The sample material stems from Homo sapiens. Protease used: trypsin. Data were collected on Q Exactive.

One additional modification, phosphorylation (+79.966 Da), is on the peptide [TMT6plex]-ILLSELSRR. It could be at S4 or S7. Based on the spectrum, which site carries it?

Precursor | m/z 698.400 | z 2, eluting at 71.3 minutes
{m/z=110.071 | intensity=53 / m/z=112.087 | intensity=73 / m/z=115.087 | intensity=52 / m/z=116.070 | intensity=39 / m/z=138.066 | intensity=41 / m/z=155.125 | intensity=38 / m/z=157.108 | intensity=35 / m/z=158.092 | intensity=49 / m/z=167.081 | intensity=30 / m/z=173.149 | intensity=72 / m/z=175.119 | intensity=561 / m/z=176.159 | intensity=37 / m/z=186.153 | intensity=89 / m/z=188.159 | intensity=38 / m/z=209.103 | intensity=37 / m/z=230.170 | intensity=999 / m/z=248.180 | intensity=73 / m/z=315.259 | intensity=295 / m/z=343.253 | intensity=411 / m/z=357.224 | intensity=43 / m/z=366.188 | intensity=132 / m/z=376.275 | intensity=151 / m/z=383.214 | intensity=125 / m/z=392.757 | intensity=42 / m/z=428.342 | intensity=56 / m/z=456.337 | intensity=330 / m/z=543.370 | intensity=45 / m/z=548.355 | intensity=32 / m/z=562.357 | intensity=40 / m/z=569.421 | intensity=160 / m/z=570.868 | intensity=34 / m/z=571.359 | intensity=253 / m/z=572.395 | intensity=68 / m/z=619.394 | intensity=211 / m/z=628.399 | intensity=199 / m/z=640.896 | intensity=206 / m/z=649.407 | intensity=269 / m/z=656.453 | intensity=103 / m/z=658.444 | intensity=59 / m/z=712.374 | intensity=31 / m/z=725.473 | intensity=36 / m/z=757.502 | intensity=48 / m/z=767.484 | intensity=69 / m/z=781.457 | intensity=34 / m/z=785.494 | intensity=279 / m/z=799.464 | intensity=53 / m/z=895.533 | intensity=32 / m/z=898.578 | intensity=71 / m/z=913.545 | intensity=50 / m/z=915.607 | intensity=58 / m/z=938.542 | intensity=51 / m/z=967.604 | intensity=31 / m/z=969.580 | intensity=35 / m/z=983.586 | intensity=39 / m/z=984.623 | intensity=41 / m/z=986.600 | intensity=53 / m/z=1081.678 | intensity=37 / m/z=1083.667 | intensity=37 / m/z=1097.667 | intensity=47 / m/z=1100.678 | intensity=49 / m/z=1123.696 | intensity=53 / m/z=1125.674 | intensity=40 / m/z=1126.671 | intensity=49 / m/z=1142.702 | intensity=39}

The peptide is [TMT6plex]-ILLSELS[Phospho]RR; the site is S7. The signal assigned to b4 at 656.453, b5 at 785.494 and b6 at 898.578 is compatible with S7 and not with S4.

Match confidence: 99%
Assignments:
| m/z | ion |
|---|---|
| 175.119 | y1 |
| 343.253 | b1 |
| 456.337 | b2 |
| 569.421 | b3 |
| 656.453 | b4 |
| 785.494 | b5 |
| 898.578 | b6 |
| 157.108 | y1-H2O |
| 158.092 | y1-NH3 |
| 767.484 | b5-H2O |
| 967.604 | b7-H3PO4 |
| 1123.696 | b8-H3PO4 |
| 562.357 | b8-H3PO4^2 |
| 315.259 | a1 |
| 428.342 | a2 |
| 757.502 | a5 |
| 649.407 | p-H3PO4^2 |
| 112.087 | immonium R-NH3 |
| 230.170 | tag ion |